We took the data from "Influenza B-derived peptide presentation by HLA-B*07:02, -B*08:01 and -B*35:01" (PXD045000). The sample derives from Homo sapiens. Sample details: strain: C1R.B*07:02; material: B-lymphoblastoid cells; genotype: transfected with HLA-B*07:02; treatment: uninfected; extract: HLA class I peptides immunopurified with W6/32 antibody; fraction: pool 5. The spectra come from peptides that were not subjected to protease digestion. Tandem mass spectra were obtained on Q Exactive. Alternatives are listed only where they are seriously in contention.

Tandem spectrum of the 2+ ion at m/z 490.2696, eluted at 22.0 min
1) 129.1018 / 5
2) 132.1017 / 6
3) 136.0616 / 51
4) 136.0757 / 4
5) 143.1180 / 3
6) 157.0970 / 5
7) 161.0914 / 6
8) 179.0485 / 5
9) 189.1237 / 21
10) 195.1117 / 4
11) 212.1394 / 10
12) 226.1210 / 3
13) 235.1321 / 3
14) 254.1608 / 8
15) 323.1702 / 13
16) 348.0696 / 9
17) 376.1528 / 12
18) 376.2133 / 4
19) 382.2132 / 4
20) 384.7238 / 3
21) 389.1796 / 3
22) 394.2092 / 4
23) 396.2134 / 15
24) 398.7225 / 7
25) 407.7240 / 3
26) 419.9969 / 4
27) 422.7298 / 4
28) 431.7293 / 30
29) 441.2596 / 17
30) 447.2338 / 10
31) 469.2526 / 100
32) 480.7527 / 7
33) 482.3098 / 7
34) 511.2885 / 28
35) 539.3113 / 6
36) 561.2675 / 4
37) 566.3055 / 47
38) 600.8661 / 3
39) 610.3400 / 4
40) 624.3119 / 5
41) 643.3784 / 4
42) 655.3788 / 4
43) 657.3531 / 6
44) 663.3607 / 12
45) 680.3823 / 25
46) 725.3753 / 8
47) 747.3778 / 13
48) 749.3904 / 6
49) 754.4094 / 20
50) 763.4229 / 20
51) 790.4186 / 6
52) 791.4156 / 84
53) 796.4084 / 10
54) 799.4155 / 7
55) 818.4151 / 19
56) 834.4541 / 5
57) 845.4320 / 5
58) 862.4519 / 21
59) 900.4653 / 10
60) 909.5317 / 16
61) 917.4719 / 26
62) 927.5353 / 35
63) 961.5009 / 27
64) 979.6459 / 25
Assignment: RPSQPPQAV [very strong, 99%]
Modifications: none; Formula: C42H70N14O13; Theoretical neutral mass: 978.5247 Da; Protein match: SH2 domain-containing adapter protein B (SHB, Q15464); Protein positions: 36-44; Protein's organism: Homo sapiens; Residues the ladder does not order: R1-P2, S3-Q4
Peaks accounted for: 189.1237: y2; 511.2885: y5; 254.1608: b2; 469.2526: b4; 235.1321: b4++; 566.3055: b5; 663.3607: b6; 791.4156: b7; 396.2134: b7++; 862.4519: b8; 431.7293: b8++; 226.1210: b4-H2O++; 845.4320: b8-NH3; 422.7298: b8-H2O++; 441.2596: a4; 763.4229: a7; 834.4541: a8; 195.1117: int. PP; 323.1702: int. QPP; 394.2092: int. PPQA